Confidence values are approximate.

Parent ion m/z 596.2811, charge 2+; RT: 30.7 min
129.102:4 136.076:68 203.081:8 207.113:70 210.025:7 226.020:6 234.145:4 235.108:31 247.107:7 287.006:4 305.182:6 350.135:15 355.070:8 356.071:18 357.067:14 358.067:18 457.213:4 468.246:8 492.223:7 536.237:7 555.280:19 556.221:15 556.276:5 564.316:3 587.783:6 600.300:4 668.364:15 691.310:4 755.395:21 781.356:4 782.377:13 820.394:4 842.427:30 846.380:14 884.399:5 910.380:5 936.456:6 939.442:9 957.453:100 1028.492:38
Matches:
1) YADSSISYASK (confident)
Chemical formula: C52H78N12O20
Calculated mass: 1190.5455 Da
Share of listed intensity explained: 69%
Bond coverage: 9 of 10
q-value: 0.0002
Protein match: Diaminopimelate decarboxylase (lysA, A0A916KM01)
Residues: 60-70
Measured neutral mass: 1190.548 Da
What each peak is: 234.145: y2+; 305.182: y3+; 468.246: y4+; 555.280: y5+; 668.364: y6+; 755.395: y7+; 842.427: y8+; 957.453: y9+; 1028.492: y10+; 235.108: b2+; 350.135: b3+; 129.102: y1-H2O+; 939.442: y9-H2O+; 207.113: a2+; 136.076: Y immonium

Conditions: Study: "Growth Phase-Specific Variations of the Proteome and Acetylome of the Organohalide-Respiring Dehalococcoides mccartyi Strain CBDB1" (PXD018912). The biological material was derived from Dehalococcoides mccartyi CBDB1. Sample details: strain: CBDB1; material: cells; medium: carbonate-buffered synthetic medium with acetate, hydrogen and 1,2,3-trichlorobenzene. Peptides were generated by digestion with trypsin.